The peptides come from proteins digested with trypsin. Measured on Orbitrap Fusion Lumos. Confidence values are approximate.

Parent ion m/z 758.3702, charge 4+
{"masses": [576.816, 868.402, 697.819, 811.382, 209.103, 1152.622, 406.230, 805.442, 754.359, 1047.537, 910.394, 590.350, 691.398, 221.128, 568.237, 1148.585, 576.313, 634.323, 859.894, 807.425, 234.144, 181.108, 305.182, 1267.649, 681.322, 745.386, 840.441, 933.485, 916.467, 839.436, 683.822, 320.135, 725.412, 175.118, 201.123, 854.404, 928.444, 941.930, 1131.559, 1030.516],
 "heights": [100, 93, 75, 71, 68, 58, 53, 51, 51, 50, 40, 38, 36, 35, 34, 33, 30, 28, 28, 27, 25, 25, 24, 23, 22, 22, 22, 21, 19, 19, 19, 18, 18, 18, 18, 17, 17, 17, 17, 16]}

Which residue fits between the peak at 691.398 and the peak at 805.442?
The spacing of 114.044 matches asparagine (N), whose residue mass is 114.043.

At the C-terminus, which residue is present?
The residue is lysine (K).

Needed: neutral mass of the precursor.
In daltons, 3029.452, from (m/z − 1.00728) × 4.

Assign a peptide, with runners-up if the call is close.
{"HAETELNDAREQINNFTNQNTALTASK": "99%"}

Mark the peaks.
| m/z | ion |
|---|---|
| 181.108 | a2 |
| 209.103 | b2 |
| 234.144 | y2 |
| 305.182 | y3 |
| 320.135 | b3-H2O |
| 406.230 | y4 |
| 568.237 | b5 |
| 590.350 | y6 |
| 681.322 | b6 |
| 691.398 | y7 |
| 697.819 | b12²⁺ |
| 754.359 | b13²⁺ |
| 805.442 | y8 |
| 811.382 | b14²⁺ |
| 859.894 | b15-NH3²⁺ |
| 868.402 | b15²⁺ |
| 910.394 | b8 |
| 916.467 | y9-NH3 |
| 941.930 | b16²⁺ |
| 1030.516 | y10-NH3 |
| 1047.537 | y10 |
| 1131.559 | y11-NH3 |
| 1148.585 | y11 |

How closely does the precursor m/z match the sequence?
Theory gives m/z 758.3682; the error is then +2.6 ppm.

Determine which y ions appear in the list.
y2, y3, y4, y6, y7, y8, y10 and y11.

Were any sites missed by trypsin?
After R10; 1 in total.